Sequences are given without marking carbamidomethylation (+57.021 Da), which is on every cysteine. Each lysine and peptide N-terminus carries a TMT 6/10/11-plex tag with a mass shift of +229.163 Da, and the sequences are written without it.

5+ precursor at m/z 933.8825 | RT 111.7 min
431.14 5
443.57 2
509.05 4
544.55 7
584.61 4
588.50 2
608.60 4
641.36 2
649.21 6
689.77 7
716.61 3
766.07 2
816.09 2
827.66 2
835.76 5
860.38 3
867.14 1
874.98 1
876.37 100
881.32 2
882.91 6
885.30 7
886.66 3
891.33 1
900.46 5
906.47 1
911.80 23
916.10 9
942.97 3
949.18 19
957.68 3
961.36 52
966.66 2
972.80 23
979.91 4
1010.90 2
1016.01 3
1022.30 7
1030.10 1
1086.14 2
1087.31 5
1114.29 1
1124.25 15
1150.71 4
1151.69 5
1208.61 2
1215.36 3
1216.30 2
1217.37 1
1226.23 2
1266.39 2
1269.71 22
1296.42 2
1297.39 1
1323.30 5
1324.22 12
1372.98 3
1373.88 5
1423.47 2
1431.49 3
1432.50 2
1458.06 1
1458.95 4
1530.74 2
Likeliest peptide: ETQTPVMAQPKEDEEEDDDVVAPKPPIEPEEEK
Match confidence: 99%
Other possibilities: none
Modifications: only the fixed ones | Theoretical neutral mass: 4664.3714 Da | Bonds covered: 9 of 32 | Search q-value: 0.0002 | Measured neutral mass: 4664.376 Da
Assigned peaks:
876.37 → y11^2+
961.36 → y13^2+
911.80 → y12^2+
1269.71 → b28^3+
1124.25 → b24^3+
885.30 → b6
1087.31 → b8
1372.98 → b20^2+
1215.36 → b9
860.38 → y5
1208.61 → b17^2+
1216.30 → b9 M+1

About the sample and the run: Taxonomy: Homo sapiens. Experimental condition: run type: fraction series; material: hiPSC-derived pancreatic endocrine cells and adult pancreatic islets (mixed in TMT pool); extract: basic pH reversed-phase peptide fraction. The peptides come from proteins digested with trypsin. Spectra from Orbitrap Fusion, fragmentation method CID. Fragment masses are of low resolution, good to about 0.5 m/z.